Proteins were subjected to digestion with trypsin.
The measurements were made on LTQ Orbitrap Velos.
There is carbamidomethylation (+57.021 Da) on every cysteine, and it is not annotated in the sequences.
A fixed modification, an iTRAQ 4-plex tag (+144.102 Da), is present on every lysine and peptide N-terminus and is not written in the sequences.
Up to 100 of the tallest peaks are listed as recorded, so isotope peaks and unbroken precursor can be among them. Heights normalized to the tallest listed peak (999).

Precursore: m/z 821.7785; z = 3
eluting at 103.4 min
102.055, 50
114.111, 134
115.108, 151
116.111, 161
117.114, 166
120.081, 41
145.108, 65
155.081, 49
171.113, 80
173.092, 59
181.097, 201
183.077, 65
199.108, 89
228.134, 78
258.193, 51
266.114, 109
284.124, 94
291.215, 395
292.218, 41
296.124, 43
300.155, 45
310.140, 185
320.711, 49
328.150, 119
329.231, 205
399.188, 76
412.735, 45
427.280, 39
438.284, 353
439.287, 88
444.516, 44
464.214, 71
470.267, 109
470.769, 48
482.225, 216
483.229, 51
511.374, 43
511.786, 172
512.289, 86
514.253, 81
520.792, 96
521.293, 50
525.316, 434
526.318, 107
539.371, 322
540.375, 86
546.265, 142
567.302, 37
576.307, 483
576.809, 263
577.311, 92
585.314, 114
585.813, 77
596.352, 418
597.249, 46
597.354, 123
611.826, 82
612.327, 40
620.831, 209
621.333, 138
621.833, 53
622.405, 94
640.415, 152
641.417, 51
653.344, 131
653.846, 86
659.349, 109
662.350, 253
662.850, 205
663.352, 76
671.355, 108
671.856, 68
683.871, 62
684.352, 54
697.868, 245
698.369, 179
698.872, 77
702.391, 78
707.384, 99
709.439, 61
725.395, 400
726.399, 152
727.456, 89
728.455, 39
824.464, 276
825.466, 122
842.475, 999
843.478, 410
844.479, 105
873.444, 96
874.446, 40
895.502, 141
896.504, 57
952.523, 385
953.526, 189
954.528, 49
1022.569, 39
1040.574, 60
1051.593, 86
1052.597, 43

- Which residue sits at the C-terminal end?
  Lysine, symbol K.

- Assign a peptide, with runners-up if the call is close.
  LAPITSDPTEATAVGAVEASFK
Assignment confidence: confident, 99%
Lower-ranked matches: none close

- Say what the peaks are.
  291.215: y1 | 438.284: y2 | 525.316: y3 | 596.352: y4 | 725.395: y5 | 824.464: y6 | 412.735: y6++ | 895.502: y7 | 952.523: y8 | 1051.593: y9 | 258.193: b1 | 329.231: b2 | 539.371: b4 | 640.415: b5 | 842.475: b7 | 1040.574: b9 | 707.384: y5-H2O | 622.405: b5-H2O | 709.439: b6-H2O | 1022.569: b9-H2O | 511.374: a4 | 155.081: int. AT-H2O | 171.113: int. AV | 173.092: int. AT | 181.097: int. PT-H2O | 199.108: int. PT | 228.134: int. AVG | 300.155: int. AVE | 310.140: int. PTE-H2O | 328.150: int. PTE | 399.188: int. PTEA | 514.253: int. PITSD | 102.055: immonium E | 120.081: immonium F | 145.108: whole tag | 114.111: reporter | 115.108: reporter | 116.111: reporter | 117.114: reporter | 292.218: y1 iso1 | 439.287: y2 iso1 | 526.318: y3 iso1 | 540.375: b4 iso1 | 597.354: y4 iso1 | 641.417: b5 iso1 | 726.399: y5 iso1 | 825.466: y6 iso1 | 843.478: b7 iso1 | 844.479: b7 iso2 | 896.504: y7 iso1 | 953.526: y8 iso1 | 954.528: y8 iso2 | 1052.597: y9 iso1

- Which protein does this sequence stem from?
  Pyruvate kinase PKM (PKM, P14618), residues 401 to 422.

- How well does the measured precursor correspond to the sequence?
  The calculated m/z comes out at 821.7789, for an error of -0.5 ppm.

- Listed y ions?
  y1, y2, y3, y4, y5, y6, y7, y8 and y9.